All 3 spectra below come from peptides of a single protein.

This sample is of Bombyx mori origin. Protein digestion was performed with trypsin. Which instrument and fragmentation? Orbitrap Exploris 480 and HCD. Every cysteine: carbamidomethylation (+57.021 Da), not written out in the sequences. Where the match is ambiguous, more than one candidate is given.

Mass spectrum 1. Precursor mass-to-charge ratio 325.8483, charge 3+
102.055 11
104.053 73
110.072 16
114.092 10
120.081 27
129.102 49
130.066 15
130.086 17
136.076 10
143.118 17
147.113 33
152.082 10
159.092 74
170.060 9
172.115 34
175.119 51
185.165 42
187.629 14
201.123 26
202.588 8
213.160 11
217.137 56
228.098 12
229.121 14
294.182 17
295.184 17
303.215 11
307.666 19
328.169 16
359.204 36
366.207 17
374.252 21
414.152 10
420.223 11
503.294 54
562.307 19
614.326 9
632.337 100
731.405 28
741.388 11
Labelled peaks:
immonium E 102.055
immonium M 104.053
y(1) 175.119
int. IV-CO 185.165
y(3)++ 187.629
int. VE-CO 201.123
int. IV 213.160
a(2) 217.137
int. VE 229.121
y(2) 303.215
y(5)-H2O++ 307.666
y(6)++ 366.207
y(3) 374.252
y(4) 503.294
y(5)-H2O 614.326
y(5) 632.337
y(6) 731.405
Peptide call: MIVEEAKR
Posterior probability: 99%

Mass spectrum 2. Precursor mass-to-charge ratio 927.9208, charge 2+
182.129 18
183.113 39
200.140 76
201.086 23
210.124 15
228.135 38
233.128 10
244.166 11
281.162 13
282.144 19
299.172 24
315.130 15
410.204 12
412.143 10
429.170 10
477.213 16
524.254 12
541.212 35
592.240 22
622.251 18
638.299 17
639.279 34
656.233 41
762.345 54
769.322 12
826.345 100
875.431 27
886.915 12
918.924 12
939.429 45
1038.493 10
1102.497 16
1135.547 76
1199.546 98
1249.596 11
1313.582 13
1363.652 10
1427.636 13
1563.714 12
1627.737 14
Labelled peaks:
a(2) 200.140
int. AE 201.086
b(2)-H2O 210.124
b(2) 228.135
b(3)-H2O 281.162
b(3)-NH3 282.144
b(3) 299.172
int. AEN 315.130
b(4)-H2O 410.204
y(4)-CH4SO 477.213
y(4) 541.212
y(5)-CH4SO 592.240
b(6)-NH3 639.279
y(5) 656.233
y(7)-CH4SO 762.345
y(6) 769.322
y(7) 826.345
y(8)-CH4SO 875.431
precursor-H2O++ 918.924
y(8) 939.429
y(9)-CH4SO 1038.493
y(9) 1102.497
y(10)-CH4SO 1135.547
y(10) 1199.546
y(11)-CH4SO 1249.596
y(11) 1313.582
y(12) 1427.636
y(14)-CH4SO 1563.714
Peptide call: QVAENNPYLGIDCM[Oxidation]SK
Posterior probability: 99%

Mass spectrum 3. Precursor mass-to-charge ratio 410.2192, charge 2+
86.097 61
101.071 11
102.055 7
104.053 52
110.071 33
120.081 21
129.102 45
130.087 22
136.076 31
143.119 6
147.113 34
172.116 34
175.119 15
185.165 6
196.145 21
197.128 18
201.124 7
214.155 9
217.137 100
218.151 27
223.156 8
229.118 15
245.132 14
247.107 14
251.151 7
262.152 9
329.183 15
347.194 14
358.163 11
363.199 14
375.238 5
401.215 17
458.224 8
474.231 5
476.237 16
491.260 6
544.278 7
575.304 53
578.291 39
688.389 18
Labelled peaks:
immonium L/I 86.097
immonium E 102.055
immonium M 104.053
y(1)-H2O 129.102
y(1)-NH3 130.087
y(1) 147.113
y(2)-NH3 201.124
a(2) 217.137
y(2) 218.151
int. VE 229.118
b(2) 245.132
y(3)-H2O 329.183
y(3) 347.194
int. VEE 358.163
precursor-H2O++ 401.215
y(4)-H2O 458.224
y(4) 476.237
y(5) 575.304
y(6) 688.389
Peptide call: MIVEEAK
Posterior probability: 99%

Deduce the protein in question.
T-complex protein 1 subunit epsilon (101743807, A0A8R1WPM8).

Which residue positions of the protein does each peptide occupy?
MIVEEAK (394-400), MIVEEAKR (394-401), QVAENNPYLGIDCMSK (482-497).

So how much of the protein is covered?
4% of the sequence (24 out of 542 residues).